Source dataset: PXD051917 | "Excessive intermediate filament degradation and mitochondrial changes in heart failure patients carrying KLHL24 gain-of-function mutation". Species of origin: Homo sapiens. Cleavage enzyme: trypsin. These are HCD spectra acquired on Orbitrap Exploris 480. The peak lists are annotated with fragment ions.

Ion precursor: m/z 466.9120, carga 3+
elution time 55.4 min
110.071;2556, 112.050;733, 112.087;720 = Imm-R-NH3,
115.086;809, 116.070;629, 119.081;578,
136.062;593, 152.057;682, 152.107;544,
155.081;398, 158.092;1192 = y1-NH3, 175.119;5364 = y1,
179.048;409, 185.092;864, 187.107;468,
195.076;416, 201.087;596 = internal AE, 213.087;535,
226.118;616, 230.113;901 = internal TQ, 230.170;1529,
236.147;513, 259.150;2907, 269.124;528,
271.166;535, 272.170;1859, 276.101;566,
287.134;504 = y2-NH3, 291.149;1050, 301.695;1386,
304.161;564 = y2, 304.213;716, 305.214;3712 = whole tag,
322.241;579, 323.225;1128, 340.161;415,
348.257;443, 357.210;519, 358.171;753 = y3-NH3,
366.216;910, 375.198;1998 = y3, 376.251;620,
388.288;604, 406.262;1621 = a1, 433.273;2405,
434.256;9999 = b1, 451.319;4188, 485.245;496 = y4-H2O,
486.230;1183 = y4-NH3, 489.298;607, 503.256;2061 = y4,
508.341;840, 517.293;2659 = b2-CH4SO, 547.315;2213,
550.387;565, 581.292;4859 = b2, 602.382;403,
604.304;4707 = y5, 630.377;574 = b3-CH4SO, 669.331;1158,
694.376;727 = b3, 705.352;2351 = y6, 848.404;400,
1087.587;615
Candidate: [TMTpro]-EM[Oxidation]LTTQAER, very high
Modified residues: a TMTpro tag on the N-terminus and oxidation on M2; Molecular formula: C51[13C]7H100N14[15N]2O21S; Theoretical neutral mass: 1397.7145 Da; Mass error: -0.2 ppm; Share of listed intensity explained: 54%; Bond coverage: 8 of 8; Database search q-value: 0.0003; Source protein: Myosin regulatory light chain 2, ventricular/cardiac muscle isoform (MYL2, P10916); Residues: 121-129; Taxon: Homo sapiens; Neutral mass: 1397.714 Da; Stretches of unproven order: none